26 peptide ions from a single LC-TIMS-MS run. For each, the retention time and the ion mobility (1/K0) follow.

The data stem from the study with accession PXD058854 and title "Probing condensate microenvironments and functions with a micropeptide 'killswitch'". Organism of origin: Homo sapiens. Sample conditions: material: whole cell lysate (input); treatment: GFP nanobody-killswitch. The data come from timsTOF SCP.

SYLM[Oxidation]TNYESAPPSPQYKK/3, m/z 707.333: 28.8 min, 1/K0 0.933
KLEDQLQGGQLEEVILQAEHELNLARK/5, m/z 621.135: 58.1 min, 1/K0 0.868
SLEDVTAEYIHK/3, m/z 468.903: 32.8 min, 1/K0 0.774
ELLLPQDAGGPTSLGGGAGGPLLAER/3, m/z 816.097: 48.8 min, 1/K0 1.047
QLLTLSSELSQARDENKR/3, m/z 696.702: 32.4 min, 1/K0 0.929
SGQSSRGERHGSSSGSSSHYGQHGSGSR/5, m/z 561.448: 9.8 min, 1/K0 0.834
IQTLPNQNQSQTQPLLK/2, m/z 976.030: 30.4 min, 1/K0 1.183
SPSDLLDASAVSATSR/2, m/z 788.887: 34.3 min, 1/K0 1.025
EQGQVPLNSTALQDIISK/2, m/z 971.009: 46.1 min, 1/K0 1.160
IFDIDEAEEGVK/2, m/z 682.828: 36.1 min, 1/K0 0.972
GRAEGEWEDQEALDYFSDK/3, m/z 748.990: 39.2 min, 1/K0 0.878
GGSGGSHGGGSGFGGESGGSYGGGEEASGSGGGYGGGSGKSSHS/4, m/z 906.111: 15.0 min, 1/K0 1.080
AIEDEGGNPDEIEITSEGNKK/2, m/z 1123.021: 25.2 min, 1/K0 1.261
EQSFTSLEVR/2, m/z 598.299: 29.7 min, 1/K0 0.919
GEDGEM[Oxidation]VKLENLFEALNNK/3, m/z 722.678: 49.4 min, 1/K0 0.862
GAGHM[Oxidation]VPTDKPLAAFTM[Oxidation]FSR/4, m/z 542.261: 43.9 min, 1/K0 0.842
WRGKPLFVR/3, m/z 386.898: 23.1 min, 1/K0 0.744
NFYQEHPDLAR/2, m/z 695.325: 22.5 min, 1/K0 0.993
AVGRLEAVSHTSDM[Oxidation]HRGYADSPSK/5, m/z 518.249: 17.1 min, 1/K0 0.829
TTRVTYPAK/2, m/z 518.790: 12.5 min, 1/K0 0.863
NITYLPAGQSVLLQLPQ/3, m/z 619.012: 56.9 min, 1/K0 0.893
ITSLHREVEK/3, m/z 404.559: 11.6 min, 1/K0 0.700
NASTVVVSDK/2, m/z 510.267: 14.2 min, 1/K0 0.824
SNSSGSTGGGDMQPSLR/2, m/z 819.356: 17.9 min, 1/K0 1.023
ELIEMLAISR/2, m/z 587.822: 46.1 min, 1/K0 0.887
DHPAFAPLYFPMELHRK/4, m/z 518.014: 43.6 min, 1/K0 0.783